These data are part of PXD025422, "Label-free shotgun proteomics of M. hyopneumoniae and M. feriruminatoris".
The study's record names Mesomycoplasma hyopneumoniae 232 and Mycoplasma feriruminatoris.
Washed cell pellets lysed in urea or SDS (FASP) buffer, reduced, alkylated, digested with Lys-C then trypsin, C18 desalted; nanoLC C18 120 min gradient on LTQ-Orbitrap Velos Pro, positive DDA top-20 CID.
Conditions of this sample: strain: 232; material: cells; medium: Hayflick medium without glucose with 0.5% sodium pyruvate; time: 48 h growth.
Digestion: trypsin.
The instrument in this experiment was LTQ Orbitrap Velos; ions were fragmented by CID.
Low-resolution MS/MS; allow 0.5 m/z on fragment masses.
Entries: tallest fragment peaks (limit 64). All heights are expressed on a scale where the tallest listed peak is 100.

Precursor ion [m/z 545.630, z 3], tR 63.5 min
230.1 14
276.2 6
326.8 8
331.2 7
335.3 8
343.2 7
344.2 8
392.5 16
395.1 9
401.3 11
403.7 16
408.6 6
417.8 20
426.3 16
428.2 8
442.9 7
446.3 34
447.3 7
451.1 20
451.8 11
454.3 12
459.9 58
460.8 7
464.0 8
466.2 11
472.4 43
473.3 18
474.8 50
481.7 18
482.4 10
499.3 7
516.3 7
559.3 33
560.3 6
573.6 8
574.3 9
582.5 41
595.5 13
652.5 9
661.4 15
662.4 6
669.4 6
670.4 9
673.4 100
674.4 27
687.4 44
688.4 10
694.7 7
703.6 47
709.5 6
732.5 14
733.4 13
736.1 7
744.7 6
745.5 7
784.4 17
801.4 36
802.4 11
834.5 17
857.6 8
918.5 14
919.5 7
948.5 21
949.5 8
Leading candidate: TKIESQFQNLDLAK
Certainty: firm, 99%
Modifications: none; Chemical formula: C72H119N19O24; Monoisotopic mass: 1633.8675 Da; Share of listed intensity explained: 66%; Protein's organism: Mesomycoplasma hyopneumoniae; Neutral mass: 1633.868 Da; Order taken from the database: T1-K2, S5-Q6, N9-L10, A13-K14
What each peak is: y3 = 331.2 | y4 = 446.3 | y6 = 673.4 | y7 = 801.4 | y7++ = 401.3 | y8 = 948.5 | y8++ = 474.8 | y10++ = 582.5 | y12++ = 703.6 | b2 = 230.1 | b3 = 343.2 | b4 = 472.4 | b6 = 687.4 | b6++ = 344.2 | b7 = 834.5 | b7++ = 417.8 | b8++ = 481.7 | b10++ = 595.5 | b12++ = 709.5 | y4-H2O = 428.2 | y7-NH3 = 784.4 | b4-H2O = 454.3 | b6-H2O = 669.4 | b6-NH3 = 670.4 | y5 or b5 = 559.3 | y4 13C = 447.3 | b4 13C = 473.3 | y6 13C = 674.4 | b6 13C = 688.4 | y7 13C = 802.4 | y8 13C = 949.5